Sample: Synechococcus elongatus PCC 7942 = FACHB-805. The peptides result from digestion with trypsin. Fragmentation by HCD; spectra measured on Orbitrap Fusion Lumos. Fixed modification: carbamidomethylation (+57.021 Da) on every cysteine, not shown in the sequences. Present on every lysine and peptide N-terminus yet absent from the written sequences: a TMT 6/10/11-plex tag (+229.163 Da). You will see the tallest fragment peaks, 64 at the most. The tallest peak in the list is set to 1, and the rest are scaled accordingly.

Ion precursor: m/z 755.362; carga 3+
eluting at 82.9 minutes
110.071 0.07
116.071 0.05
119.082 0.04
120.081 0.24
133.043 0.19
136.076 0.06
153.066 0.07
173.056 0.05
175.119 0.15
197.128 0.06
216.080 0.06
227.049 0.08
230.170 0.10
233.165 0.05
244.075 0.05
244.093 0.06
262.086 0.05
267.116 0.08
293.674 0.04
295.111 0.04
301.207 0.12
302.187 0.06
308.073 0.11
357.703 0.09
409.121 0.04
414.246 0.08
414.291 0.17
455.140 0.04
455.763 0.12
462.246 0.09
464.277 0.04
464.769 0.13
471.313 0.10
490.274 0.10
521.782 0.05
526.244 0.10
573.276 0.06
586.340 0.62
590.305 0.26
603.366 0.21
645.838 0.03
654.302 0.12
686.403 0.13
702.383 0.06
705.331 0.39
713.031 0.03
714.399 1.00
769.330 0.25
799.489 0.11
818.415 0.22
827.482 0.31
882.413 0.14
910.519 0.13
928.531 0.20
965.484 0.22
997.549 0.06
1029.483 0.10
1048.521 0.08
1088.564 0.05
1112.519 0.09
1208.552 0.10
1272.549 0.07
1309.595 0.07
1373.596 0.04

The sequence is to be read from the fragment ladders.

The neutral mass calculated from the precursor m/z 755.362 and charge 3+ is 2263.064 Da.

y fragments, read from the C-terminus, starting with one water and one proton (19.018):
y1 175.119: +156.101 = R
y(n) 526.244: +351.125 = a gap that this step does not resolve
y(n) 654.302: +128.058 = Q
y(n) 769.330: +115.028 = D
y(n) 882.413: +113.083 = L/I
y(n) 1029.483: +147.070 = F
MH+ exceeds the last y ion by 1234.59, corresponding to a gap that this step does not resolve

With a proton (1.007) as the starting point, the b ladder from the N-terminus reads:
b1 301.207: +300.200 = A with the terminal +229.16
b2 414.291: +113.084 = L/I
b3 471.313: +57.022 = G
b4 586.340: +115.027 = D
b5 714.399: +128.059 = Q
b6 827.482: +113.083 = L/I
b7 928.531: +101.049 = T
b8 1088.564: +160.033 = C(+57.02)

Across the two ladders, b 1088.564 to the complement of y 1029.483: 147.03 = M(+15.99)

Together the steps give ALGDQLTCM(ox)FLDQ[351.125 Da]R, with each open stretch written as its mass. Leu and Ile weigh the same, so both are written L.

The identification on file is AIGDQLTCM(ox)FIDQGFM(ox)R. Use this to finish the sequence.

351.125 = GFM(ox) (calculated 351.125)
The peptide's calculated mass is 2263.064 Da.

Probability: 0.99
Explained peaks:
| m/z | ion |
|---|---|
| 175.119 | y1 |
| 526.244 | y4 |
| 654.302 | y5 |
| 769.330 | y6 |
| 882.413 | y7 |
| 1029.483 | y8 |
| 301.207 | b1 |
| 414.291 | b2 |
| 471.313 | b3 |
| 586.340 | b4 |
| 714.399 | b5 |
| 827.482 | b6 |
| 928.531 | b7 |
| 1088.564 | b8 |
| 153.066 | y2-NH3^2 |
| 462.246 | y4-CH4SO |
| 590.305 | y5-CH4SO |
| 705.331 | y6-CH4SO |
| 818.415 | y7-CH4SO |
| 965.484 | y8-CH4SO |
| 1112.519 | y9-CH4SO |
| 1272.549 | y10-CH4SO |
| 1373.596 | y11-CH4SO |
| 910.519 | b7-H2O |
| 686.403 | a5 |
| 799.489 | a6 |
| 173.056 | internal GD |
| 244.075 | internal TC-H2O |
| 244.093 | internal DQ |
| 262.086 | internal TC |
| 267.116 | internal M(ox)F-CO |
| 295.111 | internal M(ox)F |
| 308.073 | internal CM(ox) |
| 409.121 | internal TCM(ox) |
| 455.140 | internal CM(ox)F |
| 120.081 | Imm-F |
| 133.043 | Imm-C(cam) |
| 230.170 | cleaved tag |